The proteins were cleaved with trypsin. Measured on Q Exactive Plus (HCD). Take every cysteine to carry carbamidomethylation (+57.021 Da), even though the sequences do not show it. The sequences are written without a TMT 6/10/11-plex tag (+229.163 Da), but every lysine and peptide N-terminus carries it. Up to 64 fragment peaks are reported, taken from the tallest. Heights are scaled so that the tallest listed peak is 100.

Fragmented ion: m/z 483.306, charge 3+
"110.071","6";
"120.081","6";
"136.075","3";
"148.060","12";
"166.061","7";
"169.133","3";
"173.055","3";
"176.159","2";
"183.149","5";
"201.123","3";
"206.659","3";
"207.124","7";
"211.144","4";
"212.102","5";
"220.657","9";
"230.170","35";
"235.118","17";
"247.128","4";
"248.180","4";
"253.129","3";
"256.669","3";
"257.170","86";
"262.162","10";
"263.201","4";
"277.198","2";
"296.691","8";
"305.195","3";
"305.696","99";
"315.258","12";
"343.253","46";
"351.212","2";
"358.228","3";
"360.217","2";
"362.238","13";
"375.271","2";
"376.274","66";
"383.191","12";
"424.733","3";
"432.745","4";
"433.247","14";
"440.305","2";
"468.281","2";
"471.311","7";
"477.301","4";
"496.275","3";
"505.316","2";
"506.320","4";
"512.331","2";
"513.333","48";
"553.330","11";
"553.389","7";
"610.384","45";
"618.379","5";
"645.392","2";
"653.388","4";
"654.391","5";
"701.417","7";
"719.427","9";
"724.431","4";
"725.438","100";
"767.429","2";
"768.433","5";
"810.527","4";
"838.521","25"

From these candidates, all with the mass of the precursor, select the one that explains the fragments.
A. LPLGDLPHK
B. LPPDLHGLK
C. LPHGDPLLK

A - LPLGDLPHK.

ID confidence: almost certain, 99%
Peak annotations:
110.071 imm H
173.055 GD internal
183.149 PL-CO internal
207.124 PH-CO internal
211.144 PL internal
230.170 whole tag
235.118 PH internal
257.170 y2++
305.696 y3++
315.258 a1
343.253 b1
362.238 y4++
376.274 y1
383.191 PLGD internal
440.305 b2
477.301 precursor-H2O+++
496.275 PLGDL internal
513.333 y2
553.330 y8++
553.389 b3
610.384 y3
725.438 b5
810.527 a6
838.521 b6